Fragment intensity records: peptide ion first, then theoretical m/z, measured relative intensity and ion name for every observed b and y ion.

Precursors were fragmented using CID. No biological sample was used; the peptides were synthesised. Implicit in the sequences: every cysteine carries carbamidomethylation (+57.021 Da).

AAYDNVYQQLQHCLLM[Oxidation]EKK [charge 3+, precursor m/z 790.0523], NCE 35
	275.208 : 1 = y2+
	276.147 : 1 = y4++
	306.145 : 1 = b3+
	332.689 : 1 = y5++
	389.231 : 1 = y6++
	404.250 : 1 = y3+
	421.172 : 3 = b4+
	469.246 : 2 = y7++
	535.215 : 3 = b5+
	537.775 : 4 = y8++
	551.286 : 2 = y4+
	634.283 : 9 = b6+
	658.347 : 7 = y10++
	664.370 : 3 = y5+
	722.376 : 11 = y11++
	777.454 : 34 = y6+
	786.405 : 1 = y12++
	796.352 : 2 = b13++
	797.346 : 2 = b7+
	852.894 : 4 = b14++
	867.937 : 100 = y13++
	917.471 : 25 = y14++
	925.405 : 2 = b8+
	937.485 : 3 = y7+
	974.493 : 46 = y15++
	982.953 : 3 = b16++
	1032.006 : 52 = y16++
	1047.475 : 2 = b17++
	1053.464 : 2 = b9+
	1074.543 : 2 = y8+
	1111.522 : 4 = b18++
	1113.538 : 44 = y17++
	1149.056 : 2 = y18++
	1166.548 : 2 = b10+
	1202.602 : 1 = y9+
	1294.606 : 2 = b11+
	1315.686 : 1 = y10+
	1431.665 : 1 = b12+
	1591.696 : 1 = b13+
	1704.780 : 1 = b14+

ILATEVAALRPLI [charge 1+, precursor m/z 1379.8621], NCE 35
	498.340 : 11 = y4+
	611.424 : 12 = y5+
	627.371 : 5 = b6+
	682.461 : 12 = y6+
	698.408 : 11 = b7+
	753.498 : 12 = y7+
	769.445 : 24 = b8+
	852.567 : 76 = y8+
	882.529 : 8 = b9+
	981.609 : 7 = y9+
	1038.631 : 100 = b10+
	1135.683 : 6 = b11+
	1153.694 : 12 = y11+
	1248.767 : 16 = b12+
	1266.778 : 69 = y12+

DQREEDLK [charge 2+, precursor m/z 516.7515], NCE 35
	147.113 : 3 = y1+
	244.093 : 9 = b2+
	252.637 : 1 = y4++
	260.197 : 31 = y2+
	265.122 : 2 = b4++
	317.158 : 4 = y5++
	329.643 : 3 = b5++
	375.224 : 9 = y3+
	387.157 : 20 = b6++
	395.209 : 10 = y6++
	400.194 : 80 = b3+
	443.699 : 24 = b7++
	459.238 : 36 = y7++
	504.266 : 44 = y4+
	529.237 : 7 = b4+
	633.309 : 100 = y5+
	658.279 : 9 = b5+
	773.306 : 22 = b6+
	789.410 : 4 = y6+
	886.390 : 19 = b7+

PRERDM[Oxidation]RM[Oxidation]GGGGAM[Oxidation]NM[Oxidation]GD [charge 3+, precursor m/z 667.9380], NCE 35
	191.066 : 1 = y2+
	254.161 : 3 = b2+
	270.156 : 4 = b4++
	327.670 : 100 = b5++
	338.102 : 1 = y3+
	383.204 : 3 = b3+
	401.187 : 1 = b6++
	452.145 : 2 = y4+
	479.238 : 4 = b7++
	539.305 : 1 = b4+
	552.755 : 4 = b8++
	581.266 : 18 = b9++
	599.180 : 10 = y5+
	601.223 : 1 = y12++
	609.777 : 6 = b10++
	654.332 : 3 = b5+
	670.217 : 1 = y6+
	674.741 : 1 = y13++
	702.317 : 3 = b13++
	727.239 : 1 = y7+
	775.835 : 4 = b14++
	784.260 : 2 = y8+
	801.367 : 5 = b6+
	810.305 : 6 = y15++
	832.856 : 6 = b15++
	841.281 : 1 = y9+
	874.826 : 6 = y16++
	898.303 : 4 = y10+
	906.374 : 1 = b16++
	1045.338 : 1 = y11+
	1201.439 : 1 = y12+
	1218.547 : 1 = b10+
	1332.590 : 1 = b12+
	1348.475 : 10 = y13+
	1463.502 : 1 = y14+

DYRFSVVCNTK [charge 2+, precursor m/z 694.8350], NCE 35
	248.160 : 1 = y2+
	279.098 : 1 = b2+
	311.155 : 1 = y5++
	335.153 : 1 = b5++
	362.203 : 2 = y3+
	384.687 : 1 = b6++
	404.205 : 1 = y7++
	434.222 : 1 = b7++
	435.199 : 1 = b3+
	514.237 : 1 = b8++
	522.234 : 5 = y4+
	555.790 : 1 = y9++
	571.258 : 1 = b9++
	582.267 : 1 = b4+
	621.302 : 4 = y5+
	637.322 : 100 = y10++
	669.299 : 1 = b5+
	720.371 : 1 = y6+
	768.367 : 4 = b6+
	807.403 : 1 = y7+
	867.436 : 9 = b7+
	954.471 : 3 = y8+
	1027.467 : 4 = b8+
	1110.572 : 1 = y9+
	1141.510 : 3 = b9+
	1242.557 : 2 = b10+

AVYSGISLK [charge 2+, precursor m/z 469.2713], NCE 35
	147.113 : 1 = y1+
	171.113 : 20 = b2+
	259.171 : 1 = y5++
	260.197 : 1 = y2+
	334.176 : 6 = b3+
	347.229 : 6 = y3+
	384.219 : 24 = y7++
	421.208 : 6 = b4+
	433.753 : 2 = y8++
	460.313 : 15 = y4+
	478.230 : 1 = b5+
	517.334 : 11 = y5+
	591.314 : 4 = b6+
	604.366 : 17 = y6+
	678.346 : 1 = b7+
	767.430 : 100 = y7+
	791.430 : 1 = b8+
	866.498 : 1 = y8+

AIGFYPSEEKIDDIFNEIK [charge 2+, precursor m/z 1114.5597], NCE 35
	389.218 : 4 = b4+
	389.239 : 4 = y3+
	503.282 : 6 = y4+
	552.282 : 7 = b5+
	618.319 : 1 = b11++
	649.334 : 2 = b6+
	650.351 : 15 = y5+
	682.359 : 1 = y11++
	733.346 : 1 = b13++
	736.366 : 2 = b7+
	746.880 : 2 = y12++
	763.435 : 43 = y6+
	789.888 : 1 = b14++
	863.422 : 2 = b15++
	865.409 : 4 = b8+
	878.462 : 35 = y7+
	984.965 : 6 = b17++
	993.489 : 28 = y8+
	993.988 : 28 = y16++
	994.452 : 32 = b9+
	1079.041 : 4 = y18++
	1106.573 : 13 = y9+
	1122.547 : 2 = b10+
	1234.668 : 23 = y10+
	1235.631 : 29 = b11+
	1350.658 : 21 = b12+
	1363.710 : 18 = y11+
	1465.685 : 27 = b13+
	1492.753 : 6 = y12+
	1578.769 : 8 = b14+
	1579.785 : 18 = y13+
	1676.838 : 100 = y14+
	1725.837 : 4 = b15+
	1839.880 : 12 = b16+
	1839.901 : 12 = y15+
	1968.923 : 5 = b17+
	1986.969 : 1 = y16+